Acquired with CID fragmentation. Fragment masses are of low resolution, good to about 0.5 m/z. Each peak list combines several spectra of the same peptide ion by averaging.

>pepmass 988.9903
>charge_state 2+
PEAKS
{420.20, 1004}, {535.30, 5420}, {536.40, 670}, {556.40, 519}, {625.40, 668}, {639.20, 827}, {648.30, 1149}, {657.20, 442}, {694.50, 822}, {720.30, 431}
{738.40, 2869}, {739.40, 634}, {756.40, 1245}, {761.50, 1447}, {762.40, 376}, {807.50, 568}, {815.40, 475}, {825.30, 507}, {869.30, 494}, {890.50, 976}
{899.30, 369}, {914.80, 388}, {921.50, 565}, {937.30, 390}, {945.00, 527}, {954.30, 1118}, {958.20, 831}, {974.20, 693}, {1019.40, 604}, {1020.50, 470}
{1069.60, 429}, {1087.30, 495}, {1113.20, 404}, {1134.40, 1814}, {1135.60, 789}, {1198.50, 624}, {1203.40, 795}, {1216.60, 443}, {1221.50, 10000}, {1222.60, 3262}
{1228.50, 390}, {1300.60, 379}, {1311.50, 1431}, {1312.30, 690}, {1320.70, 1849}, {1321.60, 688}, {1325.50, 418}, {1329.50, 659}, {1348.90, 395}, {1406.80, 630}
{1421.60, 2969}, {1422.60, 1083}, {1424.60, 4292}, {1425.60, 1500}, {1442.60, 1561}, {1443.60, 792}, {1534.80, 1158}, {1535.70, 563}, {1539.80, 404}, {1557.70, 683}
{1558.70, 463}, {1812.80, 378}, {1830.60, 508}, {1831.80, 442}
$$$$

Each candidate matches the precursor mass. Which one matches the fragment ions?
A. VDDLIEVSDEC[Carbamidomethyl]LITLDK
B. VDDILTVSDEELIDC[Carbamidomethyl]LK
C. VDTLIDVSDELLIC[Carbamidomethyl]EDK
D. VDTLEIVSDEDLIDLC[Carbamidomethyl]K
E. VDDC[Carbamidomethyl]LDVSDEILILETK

B = VDDILTVSDEELIDC[Carbamidomethyl]LK. Matched b and y ions: 4 for A, 21 for B, 10 for C, 9 for D and 3 for E.

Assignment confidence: 0.99
Marked peaks: y3+ = 420.20, y4+ = 535.30, y5+ = 648.30, y6+ = 761.50, y7+ = 890.50, y8+ = 1019.40, y9+ = 1134.40, y10+ = 1221.50, y11+ = 1320.70, y12+ = 1421.60, y13+ = 1534.80, b5+ = 556.40, b6+ = 657.20, b7+ = 756.40, b9+ = 958.20, b10+ = 1087.30, b11+ = 1216.60, b12+ = 1329.50, b13+ = 1442.60, b14+ = 1557.70, y10-H2O+ = 1203.40, b6-H2O+ = 639.20, b7-H2O+ = 738.40, b8-H2O+ = 825.30, b10-H2O+ = 1069.60, b11-H2O+ = 1198.50, b12-H2O+ = 1311.50, b13-H2O+ = 1424.60, b14-H2O+ = 1539.80, b16-H2O+ = 1812.80, y4+ iso1 = 536.40, b7-H2O+ iso1 = 739.40, y6+ iso1 = 762.40, y8+ iso1 = 1020.50, y9+ iso1 = 1135.60, y10+ iso1 = 1222.60, b12-H2O+ iso1 = 1312.30, y11+ iso1 = 1321.60, y12+ iso1 = 1422.60, b13-H2O+ iso1 = 1425.60, b13+ iso1 = 1443.60, y13+ iso1 = 1535.70, b14+ iso1 = 1558.70